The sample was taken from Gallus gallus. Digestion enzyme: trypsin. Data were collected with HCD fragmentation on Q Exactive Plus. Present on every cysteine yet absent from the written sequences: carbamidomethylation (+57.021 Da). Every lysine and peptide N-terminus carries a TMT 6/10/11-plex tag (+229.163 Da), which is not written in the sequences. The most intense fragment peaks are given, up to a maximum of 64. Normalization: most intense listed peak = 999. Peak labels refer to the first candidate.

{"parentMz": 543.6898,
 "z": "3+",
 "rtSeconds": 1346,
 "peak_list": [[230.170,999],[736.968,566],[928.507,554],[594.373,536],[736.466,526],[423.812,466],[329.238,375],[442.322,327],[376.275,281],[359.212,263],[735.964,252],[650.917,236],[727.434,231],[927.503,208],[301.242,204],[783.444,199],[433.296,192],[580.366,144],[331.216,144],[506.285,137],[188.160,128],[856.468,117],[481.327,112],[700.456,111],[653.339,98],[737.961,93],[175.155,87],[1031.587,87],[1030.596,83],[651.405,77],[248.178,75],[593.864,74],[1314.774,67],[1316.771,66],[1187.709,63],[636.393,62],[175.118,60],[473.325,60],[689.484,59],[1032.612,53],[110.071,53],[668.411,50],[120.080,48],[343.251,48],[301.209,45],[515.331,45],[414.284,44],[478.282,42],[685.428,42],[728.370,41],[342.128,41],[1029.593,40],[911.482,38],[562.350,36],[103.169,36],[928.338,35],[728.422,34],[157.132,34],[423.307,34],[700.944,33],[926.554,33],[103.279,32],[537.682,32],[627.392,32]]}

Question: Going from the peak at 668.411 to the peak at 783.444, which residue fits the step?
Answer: The step is 115.033; aspartate (D) has residue mass 115.027 and matches it.

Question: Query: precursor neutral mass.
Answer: Take the m/z, subtract 1.00728, multiply what remains by 3, and you get 1628.048 Da.

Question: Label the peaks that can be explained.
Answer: 376.28 = y1 +K | 423.81 = y3²⁺ +LK | 481.33 = y4²⁺ +D | 594.37 = y6²⁺ +PE | 650.92 = y7²⁺ +L | 329.24 = b1 +V | 442.32 = b2 +L | 668.41 = b4 +PE | 783.44 = b5 +D | 627.39 = b7²⁺ +LK | 301.24 = a1 | 537.68 = parent-H2O³⁺ | 342.13 = int(PED) | 230.17 = whole tag

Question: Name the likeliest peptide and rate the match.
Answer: VLPEDLKK [0.98]

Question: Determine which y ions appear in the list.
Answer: y1, y3, y4, y6 and y7.

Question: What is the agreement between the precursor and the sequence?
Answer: Using the theoretical m/z of 543.6900, one obtains an error of -0.3 ppm.

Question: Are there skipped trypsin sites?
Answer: Yes, 1: after K7.